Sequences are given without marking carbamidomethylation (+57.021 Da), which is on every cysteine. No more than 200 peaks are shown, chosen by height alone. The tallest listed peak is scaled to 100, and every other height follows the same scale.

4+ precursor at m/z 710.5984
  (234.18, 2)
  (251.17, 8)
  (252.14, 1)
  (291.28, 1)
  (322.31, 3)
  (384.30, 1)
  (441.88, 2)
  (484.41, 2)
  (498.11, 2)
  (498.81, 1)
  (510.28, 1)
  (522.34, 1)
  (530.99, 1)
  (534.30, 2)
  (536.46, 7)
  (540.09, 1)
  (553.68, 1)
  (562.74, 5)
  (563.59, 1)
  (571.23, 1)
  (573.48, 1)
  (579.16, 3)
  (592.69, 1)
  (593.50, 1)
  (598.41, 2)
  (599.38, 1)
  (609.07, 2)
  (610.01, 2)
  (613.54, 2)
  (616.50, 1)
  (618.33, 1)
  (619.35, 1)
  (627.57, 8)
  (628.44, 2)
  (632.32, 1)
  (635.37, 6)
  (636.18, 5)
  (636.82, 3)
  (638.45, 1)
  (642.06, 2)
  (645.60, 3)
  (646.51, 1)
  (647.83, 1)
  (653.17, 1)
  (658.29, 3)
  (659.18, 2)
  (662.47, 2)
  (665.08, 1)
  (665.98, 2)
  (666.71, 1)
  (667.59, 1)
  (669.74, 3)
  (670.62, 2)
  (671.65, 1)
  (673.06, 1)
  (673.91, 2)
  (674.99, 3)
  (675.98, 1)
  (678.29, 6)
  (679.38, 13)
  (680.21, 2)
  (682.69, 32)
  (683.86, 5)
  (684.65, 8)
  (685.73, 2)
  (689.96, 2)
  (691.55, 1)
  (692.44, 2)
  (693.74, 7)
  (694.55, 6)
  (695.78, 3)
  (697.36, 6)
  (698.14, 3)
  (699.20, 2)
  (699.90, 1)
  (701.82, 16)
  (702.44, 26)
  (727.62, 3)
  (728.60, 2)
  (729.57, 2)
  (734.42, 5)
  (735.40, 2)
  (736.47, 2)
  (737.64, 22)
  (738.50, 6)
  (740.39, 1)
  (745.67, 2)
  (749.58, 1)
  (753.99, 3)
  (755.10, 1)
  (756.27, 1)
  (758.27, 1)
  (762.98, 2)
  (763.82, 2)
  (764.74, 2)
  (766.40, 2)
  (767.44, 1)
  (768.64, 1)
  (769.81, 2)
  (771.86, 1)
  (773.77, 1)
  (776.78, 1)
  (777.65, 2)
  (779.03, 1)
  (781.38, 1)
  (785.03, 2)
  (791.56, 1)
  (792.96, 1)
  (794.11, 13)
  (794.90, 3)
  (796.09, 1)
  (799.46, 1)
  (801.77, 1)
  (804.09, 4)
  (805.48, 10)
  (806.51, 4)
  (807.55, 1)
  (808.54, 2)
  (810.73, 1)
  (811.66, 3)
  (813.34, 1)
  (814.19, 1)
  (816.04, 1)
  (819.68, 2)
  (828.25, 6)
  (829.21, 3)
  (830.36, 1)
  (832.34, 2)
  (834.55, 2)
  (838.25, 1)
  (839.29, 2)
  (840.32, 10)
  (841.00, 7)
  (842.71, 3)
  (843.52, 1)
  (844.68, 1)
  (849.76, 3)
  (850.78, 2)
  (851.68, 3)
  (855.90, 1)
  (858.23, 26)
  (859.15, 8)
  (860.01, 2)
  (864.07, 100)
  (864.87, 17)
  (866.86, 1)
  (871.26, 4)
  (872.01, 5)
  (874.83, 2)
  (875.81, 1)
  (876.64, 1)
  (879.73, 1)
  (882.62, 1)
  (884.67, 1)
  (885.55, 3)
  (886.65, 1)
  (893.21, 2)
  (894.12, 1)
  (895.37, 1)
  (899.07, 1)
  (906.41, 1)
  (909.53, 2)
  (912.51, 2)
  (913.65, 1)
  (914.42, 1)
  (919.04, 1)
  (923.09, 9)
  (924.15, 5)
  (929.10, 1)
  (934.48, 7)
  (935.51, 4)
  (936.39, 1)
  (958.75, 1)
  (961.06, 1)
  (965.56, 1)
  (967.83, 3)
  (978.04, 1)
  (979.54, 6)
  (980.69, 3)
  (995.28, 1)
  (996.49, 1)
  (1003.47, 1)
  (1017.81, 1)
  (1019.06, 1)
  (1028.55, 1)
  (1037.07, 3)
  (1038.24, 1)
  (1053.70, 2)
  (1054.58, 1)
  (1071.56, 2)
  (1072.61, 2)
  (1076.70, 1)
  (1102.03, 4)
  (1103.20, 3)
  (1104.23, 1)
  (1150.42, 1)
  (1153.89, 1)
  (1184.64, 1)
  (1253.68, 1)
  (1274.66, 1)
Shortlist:
  LHASTKEDLEEISAMIHEAVTNESGK (99%)
Monoisotopic mass: 2838.3706 Da; Bond coverage: 12 of 25; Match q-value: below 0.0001
Fragment annotation: 251.17 -> b2, 322.31 -> b3, 635.37 -> y6, 679.38 -> b18 3+, 734.42 -> y7, 735.40 -> y7 isotope, 737.64 -> y14 2+, 794.11 -> y15 2+, 805.48 -> y8, 806.51 -> y8 isotope, 840.32 -> y23 3+, 864.07 -> y24 3+, 923.09 -> y17 2+, 934.48 -> y9, 935.51 -> y9 isotope, 979.54 -> y18 2+, 1037.07 -> y19 2+, 1071.56 -> y10, 1072.61 -> y10 isotope

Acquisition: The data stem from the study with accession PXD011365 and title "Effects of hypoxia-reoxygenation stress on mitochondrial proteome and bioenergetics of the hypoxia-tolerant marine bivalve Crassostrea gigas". Sample: Magallana gigas. Sample conditions: material: gill mitochondria; extract: phosphoprotein-enriched mitochondrial proteins. Proteolysis: trypsin. MS2 resolution: low (0.5 m/z tolerance).